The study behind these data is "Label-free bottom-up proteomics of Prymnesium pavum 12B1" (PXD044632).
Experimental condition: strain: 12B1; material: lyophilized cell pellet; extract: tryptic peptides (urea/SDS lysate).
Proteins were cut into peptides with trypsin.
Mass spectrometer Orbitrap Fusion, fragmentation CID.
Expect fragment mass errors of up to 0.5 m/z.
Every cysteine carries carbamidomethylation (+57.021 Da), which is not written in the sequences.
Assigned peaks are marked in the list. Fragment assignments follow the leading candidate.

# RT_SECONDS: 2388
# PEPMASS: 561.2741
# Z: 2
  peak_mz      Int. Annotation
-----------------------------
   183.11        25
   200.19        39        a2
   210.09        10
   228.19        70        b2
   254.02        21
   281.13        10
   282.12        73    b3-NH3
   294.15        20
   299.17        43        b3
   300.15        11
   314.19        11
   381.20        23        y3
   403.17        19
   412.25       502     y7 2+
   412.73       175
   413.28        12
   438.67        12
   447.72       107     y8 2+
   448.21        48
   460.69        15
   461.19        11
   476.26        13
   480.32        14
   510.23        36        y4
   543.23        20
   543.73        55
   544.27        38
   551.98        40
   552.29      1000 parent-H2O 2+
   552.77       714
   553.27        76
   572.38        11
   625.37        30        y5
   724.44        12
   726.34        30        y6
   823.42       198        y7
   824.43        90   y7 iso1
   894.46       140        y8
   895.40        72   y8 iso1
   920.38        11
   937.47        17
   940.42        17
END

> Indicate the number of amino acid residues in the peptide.
10 residues in total.

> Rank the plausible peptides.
{"QVAPTDESFK": "high, 99%"}

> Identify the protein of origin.
Alanine--tRNA ligase (AB1Y20_018732, A0AB34JSZ8), residues 593 to 602.